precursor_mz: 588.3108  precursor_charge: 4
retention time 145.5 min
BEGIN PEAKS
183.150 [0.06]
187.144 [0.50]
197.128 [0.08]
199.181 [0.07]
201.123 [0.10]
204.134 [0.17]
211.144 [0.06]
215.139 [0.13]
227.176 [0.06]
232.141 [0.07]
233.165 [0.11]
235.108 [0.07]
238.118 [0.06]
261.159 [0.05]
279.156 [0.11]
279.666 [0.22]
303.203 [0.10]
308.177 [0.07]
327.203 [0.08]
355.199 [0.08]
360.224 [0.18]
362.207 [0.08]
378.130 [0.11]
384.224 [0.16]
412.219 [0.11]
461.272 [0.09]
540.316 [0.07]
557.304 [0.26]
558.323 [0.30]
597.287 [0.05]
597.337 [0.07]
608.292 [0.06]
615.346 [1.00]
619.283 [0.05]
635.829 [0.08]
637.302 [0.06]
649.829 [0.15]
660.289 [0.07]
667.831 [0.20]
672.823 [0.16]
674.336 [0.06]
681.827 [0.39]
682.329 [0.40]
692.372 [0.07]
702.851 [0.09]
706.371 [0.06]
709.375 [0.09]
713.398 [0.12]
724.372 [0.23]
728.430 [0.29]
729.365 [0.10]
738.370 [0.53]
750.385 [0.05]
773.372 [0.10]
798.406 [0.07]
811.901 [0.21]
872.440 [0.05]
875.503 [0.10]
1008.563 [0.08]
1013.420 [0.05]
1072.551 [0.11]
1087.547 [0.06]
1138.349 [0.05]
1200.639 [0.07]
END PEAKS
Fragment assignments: {"615.346": "y7", "738.370": "b14^2+", "682.329": "b13^2+ M+1", "681.827": "b13^2+", "558.323": "y6", "728.430": "y8", "279.666": "y6^2+", "811.901": "b15^2+", "360.224": "y4", "204.134": "y2", "672.823": "b13-H2O^2+", "412.219": "int. PTGVG", "233.165": "int. FI-CO", "875.503": "y9", "729.365": "b14-H2O^2+", "303.203": "y3", "461.272": "y5", "355.199": "int. PIGS", "597.337": "y7-H2O", "540.316": "y6-H2O", "308.177": "y7^2+", "235.108": "int. SF", "183.150": "int. PI-CO", "608.292": "b12^2+", "211.144": "int. PI", "261.159": "int. FI"}
Call: AGM[Oxidation]GDEKRPIGSFIFLGPTGVGK - 99%
Mods: oxidation on M3
Molecular formula: C105H168N28O31S
Error: -0.4 ppm
Bond coverage: 10 of 22
Neutral mass: 2349.214 Da

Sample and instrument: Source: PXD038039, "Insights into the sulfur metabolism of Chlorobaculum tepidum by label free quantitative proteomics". The biological material was derived from Chlorobaculum tepidum TLS. Sample conditions: material: whole cell lysate; time: 40 hours post incubation. Protease used: trypsin. Fragmentation by HCD.